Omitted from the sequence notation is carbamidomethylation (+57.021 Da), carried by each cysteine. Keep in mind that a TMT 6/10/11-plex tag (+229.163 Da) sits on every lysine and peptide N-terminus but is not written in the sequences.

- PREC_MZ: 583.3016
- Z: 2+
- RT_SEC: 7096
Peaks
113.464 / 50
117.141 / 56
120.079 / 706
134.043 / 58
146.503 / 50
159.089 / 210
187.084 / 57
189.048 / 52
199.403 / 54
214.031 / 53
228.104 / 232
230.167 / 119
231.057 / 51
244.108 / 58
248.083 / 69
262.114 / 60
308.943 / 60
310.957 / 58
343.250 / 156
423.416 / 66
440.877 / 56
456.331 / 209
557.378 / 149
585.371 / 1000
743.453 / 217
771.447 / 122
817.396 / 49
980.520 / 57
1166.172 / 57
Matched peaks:
| m/z | ion |
|---|---|
| 134.043 | y1 |
| 248.083 | y2 |
| 343.250 | b1 |
| 456.331 | b2 |
| 585.371 | b3 |
| 771.447 | b4 |
| 231.057 | y2-17 |
| 557.378 | a3 |
| 743.453 | a4 |
| 262.114 | int FN |
| 120.079 | immonium F |
| 159.089 | immonium W |
| 230.167 | whole tag |
Proposed peptide: LLEWFND
Est. probability: 0.99
Mods: only the fixed ones
Formula: C53[13C]4H81N10[15N]O15
Theoretical neutral mass: 1164.6018 Da
Stretches of unproven order: none

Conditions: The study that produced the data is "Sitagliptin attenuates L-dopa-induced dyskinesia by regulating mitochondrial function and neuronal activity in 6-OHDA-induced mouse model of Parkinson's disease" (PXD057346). organism=Mus musculus. Conditions of this sample: run type: fraction series; material: striatum; mixed conditions: vehicle + L-dopa and sitagliptin + L-dopa; fraction: fraction 05. Protein cleavage by trypsin. Mass spectrometer Orbitrap Exploris 240, fragmentation HCD.